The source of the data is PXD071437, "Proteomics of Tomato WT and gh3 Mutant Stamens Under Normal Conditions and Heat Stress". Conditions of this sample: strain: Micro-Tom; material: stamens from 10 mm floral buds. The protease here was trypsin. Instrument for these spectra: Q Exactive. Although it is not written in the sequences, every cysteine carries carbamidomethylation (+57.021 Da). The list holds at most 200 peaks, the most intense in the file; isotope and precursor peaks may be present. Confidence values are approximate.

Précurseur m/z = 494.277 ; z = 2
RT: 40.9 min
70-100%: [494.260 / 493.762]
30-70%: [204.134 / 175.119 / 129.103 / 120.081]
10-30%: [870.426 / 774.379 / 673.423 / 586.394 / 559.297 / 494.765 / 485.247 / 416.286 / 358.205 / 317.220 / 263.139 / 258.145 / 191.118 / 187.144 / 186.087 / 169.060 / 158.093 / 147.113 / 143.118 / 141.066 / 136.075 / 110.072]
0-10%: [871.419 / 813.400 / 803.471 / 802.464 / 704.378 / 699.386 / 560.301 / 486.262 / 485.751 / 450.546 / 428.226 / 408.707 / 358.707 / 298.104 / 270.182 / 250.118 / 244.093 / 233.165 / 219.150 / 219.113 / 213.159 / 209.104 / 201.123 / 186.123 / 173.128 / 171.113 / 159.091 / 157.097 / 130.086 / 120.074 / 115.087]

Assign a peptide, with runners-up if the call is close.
{"ANESGIVLGK": "99%"}

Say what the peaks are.
mz,ion
129.10,y1-H2O+
130.09,y1-NH3+
147.11,y1+
158.09,a2+
169.06,b2-NH3+
186.09,b2+
186.12,y2-H2O+
204.13,y2+
258.15,int SGI
270.18,int GIV
298.10,b3-NH3+
317.22,y3+
416.29,y4+
586.39,y6+
673.42,y7+
802.46,y8+
803.47,y8+ isotope

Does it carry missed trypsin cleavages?
None.

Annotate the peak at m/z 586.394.
mz=586.394; ion=y6+; description=the last 6 residues (GIVLGK), charge 1+